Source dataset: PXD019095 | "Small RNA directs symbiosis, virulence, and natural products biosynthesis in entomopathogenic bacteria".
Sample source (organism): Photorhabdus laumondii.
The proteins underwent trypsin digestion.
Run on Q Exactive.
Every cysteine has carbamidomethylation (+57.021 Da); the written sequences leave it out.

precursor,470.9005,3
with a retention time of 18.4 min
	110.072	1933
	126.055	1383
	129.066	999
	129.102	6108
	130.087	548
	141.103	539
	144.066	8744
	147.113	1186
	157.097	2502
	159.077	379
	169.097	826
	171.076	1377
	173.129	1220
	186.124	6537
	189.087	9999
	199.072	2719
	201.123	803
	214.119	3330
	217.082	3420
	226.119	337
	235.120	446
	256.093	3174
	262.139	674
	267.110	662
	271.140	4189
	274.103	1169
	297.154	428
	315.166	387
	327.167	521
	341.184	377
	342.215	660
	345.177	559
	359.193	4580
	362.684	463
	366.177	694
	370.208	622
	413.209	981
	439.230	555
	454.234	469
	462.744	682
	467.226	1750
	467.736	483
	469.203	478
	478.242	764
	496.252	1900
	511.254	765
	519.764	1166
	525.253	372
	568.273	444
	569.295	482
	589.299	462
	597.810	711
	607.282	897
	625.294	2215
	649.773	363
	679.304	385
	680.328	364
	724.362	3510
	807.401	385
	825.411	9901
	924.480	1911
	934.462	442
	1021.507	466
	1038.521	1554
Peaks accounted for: [(110.072, "immonium H"), (129.102, "y1-H2O+"), (130.087, "y1-NH3+"), (147.113, "y1+"), (157.097, "int GV"), (159.077, "int TG"), (173.129, "int VT-CO"), (186.124, "int VN-CO"), (189.087, "a2+"), (199.072, "b2-H2O+"), (201.123, "int VT"), (214.119, "int VN"), (217.082, "b2+"), (235.120, "int HP"), (256.093, "b3-H2O+"), (262.139, "y2+"), (267.110, "int EH"), (271.140, "int GVN"), (274.103, "b3+"), (297.154, "int NVT-H2O"), (315.166, "int NVT"), (341.184, "y3-H2O+"), (359.193, "y3+"), (362.684, "y6++"), (366.177, "int VEH"), (370.208, "int GVNV"), (413.209, "y7++"), (454.234, "y8-NH3++"), (462.744, "y8++"), (467.226, "int TVEH"), (469.203, "b5-H2O+"), (478.242, "y4-H2O+"), (496.252, "y4+"), (511.254, "y9-NH3++"), (519.764, "y9++"), (568.273, "b6-H2O+"), (569.295, "y10++"), (589.299, "y11-NH3++"), (597.810, "y11++"), (607.282, "y5-H2O+"), (625.294, "y5+"), (724.362, "y6+"), (807.401, "y7-H2O+"), (825.411, "y7+"), (924.480, "y8+"), (1038.521, "y9+")]
Proposed sequence: DTGVNVTVEHPDK [0.99]
PTMs: none
Elemental formula: C59H95N17O23
Error: +0.7 ppm
Intensity explained: 82%
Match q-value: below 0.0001
Protein's organism: Photorhabdus laumondii
Measured neutral mass: 1409.680 Da
Residues whose order the peaks leave open: D1-T2